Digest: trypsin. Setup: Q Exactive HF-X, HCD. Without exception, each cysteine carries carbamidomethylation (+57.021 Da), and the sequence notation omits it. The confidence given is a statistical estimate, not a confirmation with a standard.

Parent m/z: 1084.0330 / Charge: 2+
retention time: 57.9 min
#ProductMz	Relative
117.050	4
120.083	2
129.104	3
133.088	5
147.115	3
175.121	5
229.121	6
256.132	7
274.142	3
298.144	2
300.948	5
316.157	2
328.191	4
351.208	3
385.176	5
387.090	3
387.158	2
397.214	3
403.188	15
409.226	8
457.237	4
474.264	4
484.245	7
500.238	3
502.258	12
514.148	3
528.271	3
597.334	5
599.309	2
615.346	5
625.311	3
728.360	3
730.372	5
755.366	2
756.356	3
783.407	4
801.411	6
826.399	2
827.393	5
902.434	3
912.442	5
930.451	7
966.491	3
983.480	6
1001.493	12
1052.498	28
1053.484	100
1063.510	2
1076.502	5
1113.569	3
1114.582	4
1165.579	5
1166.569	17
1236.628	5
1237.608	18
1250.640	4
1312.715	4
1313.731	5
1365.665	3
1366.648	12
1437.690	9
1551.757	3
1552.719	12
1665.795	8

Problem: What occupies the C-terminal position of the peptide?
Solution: Arginine, symbol R.

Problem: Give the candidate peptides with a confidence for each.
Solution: SSVEVLDAEAIPEAMTN[+0.9840]AYR, probability 95%

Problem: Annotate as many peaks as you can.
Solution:
- 175.121: y1
- 229.121: int VE
- 256.132: b3-18
- 274.142: b3
- 298.144: int PEA
- 316.157: int SVE
- 328.191: int VEV
- 385.176: b4-18
- 387.158: int DAEA
- 403.188: b4
- 409.226: y3
- 457.237: int EVLD
- 474.264: a5
- 484.245: b5-18
- 502.258: b5
- 597.334: b6-18
- 615.346: b6
- 730.372: b7
- 783.407: b8-18
- 801.411: b8
- 912.442: b9-18
- 930.451: b9
- 983.480: b10-18
- 1001.493: b10
- 1053.484: y9
- 1114.582: b11
- 1166.569: y10
- 1237.608: y11
- 1366.648: y12
- 1437.690: y13
- 1552.719: y14
- 1665.795: y15